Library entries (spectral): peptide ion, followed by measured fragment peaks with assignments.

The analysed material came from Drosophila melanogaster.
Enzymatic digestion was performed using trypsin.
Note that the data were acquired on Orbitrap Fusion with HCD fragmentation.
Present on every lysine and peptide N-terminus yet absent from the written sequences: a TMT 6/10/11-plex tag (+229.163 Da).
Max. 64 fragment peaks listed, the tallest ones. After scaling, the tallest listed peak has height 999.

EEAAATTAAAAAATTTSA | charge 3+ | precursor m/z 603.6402
1. 143.081 [124] "int AA"
2. 155.082 [64] "int AT-H2O"
3. 159.076 [60] "y2-H2O"
4. 161.092 [60] "int TS-CO"
5. 167.082 [160]
6. 173.092 [91] "int AT"
7. 177.087 [288] "y2"
8. 185.092 [266] "int TT-H2O"
9. 189.087 [89] "int TS"
10. 203.103 [52] "int TT"
11. 214.119 [162] "int AAA"
12. 226.118 [115] "int AAT-H2O"
13. 230.170 [96] "whole tag"
14. 238.118 [119]
15. 242.113 [57]
16. 244.129 [82] "int AAT"
17. 256.129 [74]
18. 278.134 [45] "y3"
19. 285.155 [101] "int AAAA"
20. 297.155 [92]
21. 309.155 [49]
22. 315.166 [56] "int AAAT"
23. 315.668 [64]
24. 327.166 [60]
25. 343.161 [54] "int EAAA"
26. 351.187 [97]
27. 356.192 [65]
28. 359.212 [59] "b1"
29. 368.192 [77]
30. 386.203 [52]
31. 392.705 [147]
32. 398.203 [57]
33. 401.710 [53]
34. 421.216 [68]
35. 434.224 [699]
36. 439.229 [51]
37. 443.229 [395]
38. 455.745 [57]
39. 457.239 [47]
40. 469.240 [48]
41. 469.742 [67]
42. 470.244 [76] "b2-H2O"
43. 478.748 [508]
44. 487.753 [138]
45. 488.255 [268] "b2"
46. 505.261 [60]
47. 505.762 [65]
48. 514.266 [82]
49. 523.271 [242]
50. 540.780 [83]
51. 541.281 [119] "b3-H2O"
52. 549.785 [46]
53. 550.286 [50]
54. 558.790 [82]
55. 559.292 [523] "b3"
56. 576.800 [51]
57. 630.329 [999] "b4"
58. 673.372 [48] "a5"
59. 701.367 [648] "b5"
60. 784.404 [269] "b6-H2O"
61. 802.414 [174] "b6"
62. 885.452 [180] "b7-H2O"
63. 903.462 [59] "b7"
64. 974.500 [51] "b8"
Estimated confidence: 0.99